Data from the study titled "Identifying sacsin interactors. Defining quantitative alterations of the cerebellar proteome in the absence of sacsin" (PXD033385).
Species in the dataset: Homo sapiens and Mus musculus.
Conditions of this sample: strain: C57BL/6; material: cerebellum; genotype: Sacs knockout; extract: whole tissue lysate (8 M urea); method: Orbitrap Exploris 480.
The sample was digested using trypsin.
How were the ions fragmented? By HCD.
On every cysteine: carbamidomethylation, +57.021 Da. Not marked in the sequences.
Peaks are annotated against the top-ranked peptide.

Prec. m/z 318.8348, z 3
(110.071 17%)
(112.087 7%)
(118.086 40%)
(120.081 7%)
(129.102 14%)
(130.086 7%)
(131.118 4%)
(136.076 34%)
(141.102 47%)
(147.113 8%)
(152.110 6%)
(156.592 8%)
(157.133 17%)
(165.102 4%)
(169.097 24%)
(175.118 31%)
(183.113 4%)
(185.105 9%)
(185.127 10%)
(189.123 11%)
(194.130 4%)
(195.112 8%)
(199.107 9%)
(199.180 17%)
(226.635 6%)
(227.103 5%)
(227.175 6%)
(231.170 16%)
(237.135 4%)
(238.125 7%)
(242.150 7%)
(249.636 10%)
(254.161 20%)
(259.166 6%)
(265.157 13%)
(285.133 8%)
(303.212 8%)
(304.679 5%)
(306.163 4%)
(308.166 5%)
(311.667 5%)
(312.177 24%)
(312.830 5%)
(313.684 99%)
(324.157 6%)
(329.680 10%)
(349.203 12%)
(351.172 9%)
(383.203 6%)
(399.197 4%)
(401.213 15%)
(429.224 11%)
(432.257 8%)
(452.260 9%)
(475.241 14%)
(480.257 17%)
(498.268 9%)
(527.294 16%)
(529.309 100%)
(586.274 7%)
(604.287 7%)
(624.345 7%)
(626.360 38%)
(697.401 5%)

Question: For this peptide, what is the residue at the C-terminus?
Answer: Arginine [R].

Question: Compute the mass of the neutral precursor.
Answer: 953.483 Da, calculated as (m/z − 1.00728) × 3.

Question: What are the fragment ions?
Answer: 175.118 [y1 +R]; 312.177 [y2 +H]; 156.592 [y2^2+]; 475.241 [y3 +Y]; 238.125 [y3^2+]; 604.287 [y4 +E]; 351.172 [y5^2+ +P]; 429.224 [y6^2+ +R]; 254.161 [b2 +PR]; 480.257 [b4 +PE]; 586.274 [y4-18]; 237.135 [b2-17]; 452.260 [a4]; 312.830 [parent-18^3+]; 383.203 [RPE internal]; 110.071 [imm H]; 112.087 [imm R-17]; 136.076 [imm Y]

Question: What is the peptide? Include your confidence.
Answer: PRPEYHR (firm)

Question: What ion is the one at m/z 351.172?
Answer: m/z: 351.172 | Ion: y5^2+ | Description: the last 5 residues (PEYHR), charge 2+

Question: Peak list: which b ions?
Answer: b2 and b4.

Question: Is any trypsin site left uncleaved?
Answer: No missed sites.

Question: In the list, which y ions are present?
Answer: y1, y2, y3, y4, y5 and y6.